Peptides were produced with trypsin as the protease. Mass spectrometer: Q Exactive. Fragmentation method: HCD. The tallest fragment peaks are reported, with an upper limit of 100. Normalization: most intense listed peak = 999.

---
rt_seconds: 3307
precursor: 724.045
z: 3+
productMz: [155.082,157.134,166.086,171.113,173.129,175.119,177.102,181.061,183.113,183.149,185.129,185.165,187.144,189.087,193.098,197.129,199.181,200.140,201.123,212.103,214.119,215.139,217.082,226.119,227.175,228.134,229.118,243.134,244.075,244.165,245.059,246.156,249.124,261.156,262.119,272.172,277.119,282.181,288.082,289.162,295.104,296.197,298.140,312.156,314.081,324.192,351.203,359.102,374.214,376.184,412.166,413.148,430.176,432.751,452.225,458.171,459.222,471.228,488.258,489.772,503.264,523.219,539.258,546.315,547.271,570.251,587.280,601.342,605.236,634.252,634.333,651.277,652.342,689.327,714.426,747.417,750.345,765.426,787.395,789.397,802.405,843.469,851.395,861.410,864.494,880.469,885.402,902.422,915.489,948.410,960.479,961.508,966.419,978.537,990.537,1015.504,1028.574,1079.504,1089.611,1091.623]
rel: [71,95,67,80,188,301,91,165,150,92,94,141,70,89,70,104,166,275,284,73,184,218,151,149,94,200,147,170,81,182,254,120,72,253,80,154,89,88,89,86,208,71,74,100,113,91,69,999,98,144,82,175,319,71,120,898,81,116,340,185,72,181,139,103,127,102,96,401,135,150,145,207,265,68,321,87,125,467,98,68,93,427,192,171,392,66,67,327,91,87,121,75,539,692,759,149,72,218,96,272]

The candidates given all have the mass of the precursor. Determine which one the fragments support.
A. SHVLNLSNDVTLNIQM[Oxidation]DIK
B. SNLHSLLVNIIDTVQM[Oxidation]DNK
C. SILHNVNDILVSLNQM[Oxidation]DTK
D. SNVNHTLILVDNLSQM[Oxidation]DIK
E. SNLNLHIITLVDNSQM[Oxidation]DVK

Option B, SNLHSLLVNIIDTVQM[Oxidation]DNK.

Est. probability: 98%
What each peak is: y2 (261.16), b3-NH3 (298.14), b7-H2O++ (374.21), y3 (376.18), b8++ (432.75), b4 (452.23), y4-CH4SO (459.22), b9++ (489.77), y4 (523.22), b5 (539.26), b10++ (546.32), y5-CH4SO (587.28), y5-NH3 (634.25), b6-H2O (634.33), y5 (651.28), b6 (652.34), b7-H2O (747.42), y6 (750.35), b7 (765.43), y7-CH4SO (787.40), y7 (851.40), b8 (864.49), y8-CH4SO (902.42), y8-H2O (948.41), b9-NH3 (961.51), y8 (966.42), b9 (978.54), y9-CH4SO (1015.50), y9 (1079.50), b10 (1091.62)